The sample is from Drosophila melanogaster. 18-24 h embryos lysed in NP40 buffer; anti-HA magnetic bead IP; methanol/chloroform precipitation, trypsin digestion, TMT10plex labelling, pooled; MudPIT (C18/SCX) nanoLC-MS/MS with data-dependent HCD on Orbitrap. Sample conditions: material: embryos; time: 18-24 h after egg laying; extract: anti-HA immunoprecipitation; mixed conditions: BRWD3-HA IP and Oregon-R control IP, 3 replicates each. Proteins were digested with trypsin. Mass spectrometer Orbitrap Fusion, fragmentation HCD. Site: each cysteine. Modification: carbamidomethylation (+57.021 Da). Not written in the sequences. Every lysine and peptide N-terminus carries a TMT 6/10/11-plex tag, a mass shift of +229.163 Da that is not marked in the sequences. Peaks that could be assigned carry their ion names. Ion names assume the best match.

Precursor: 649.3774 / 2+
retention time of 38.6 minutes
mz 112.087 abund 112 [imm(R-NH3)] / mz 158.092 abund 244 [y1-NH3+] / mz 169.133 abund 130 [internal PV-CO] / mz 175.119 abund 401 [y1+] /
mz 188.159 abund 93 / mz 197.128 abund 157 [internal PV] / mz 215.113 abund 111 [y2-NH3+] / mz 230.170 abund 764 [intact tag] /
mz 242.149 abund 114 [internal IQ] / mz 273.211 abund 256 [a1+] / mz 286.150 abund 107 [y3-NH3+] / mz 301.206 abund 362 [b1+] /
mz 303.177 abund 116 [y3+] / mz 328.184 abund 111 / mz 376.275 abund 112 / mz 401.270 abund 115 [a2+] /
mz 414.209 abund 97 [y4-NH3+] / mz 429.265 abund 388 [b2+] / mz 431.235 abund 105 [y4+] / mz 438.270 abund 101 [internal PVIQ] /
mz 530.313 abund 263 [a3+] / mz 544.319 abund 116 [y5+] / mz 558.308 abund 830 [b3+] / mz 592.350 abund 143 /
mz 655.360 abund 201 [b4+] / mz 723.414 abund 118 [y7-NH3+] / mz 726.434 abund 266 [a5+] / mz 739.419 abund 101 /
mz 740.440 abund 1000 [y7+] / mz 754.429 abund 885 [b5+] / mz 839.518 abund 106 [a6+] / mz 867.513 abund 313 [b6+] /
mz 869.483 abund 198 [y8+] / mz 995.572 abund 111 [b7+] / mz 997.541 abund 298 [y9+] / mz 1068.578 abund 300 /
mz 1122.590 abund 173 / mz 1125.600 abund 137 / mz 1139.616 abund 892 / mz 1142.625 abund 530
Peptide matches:
1. AQEPVIQAGR, near certain, 99%
PTMs: only the fixed ones
Bond coverage: 8 of 9
Species: Drosophila melanogaster
Stretches of unproven order: A8-G9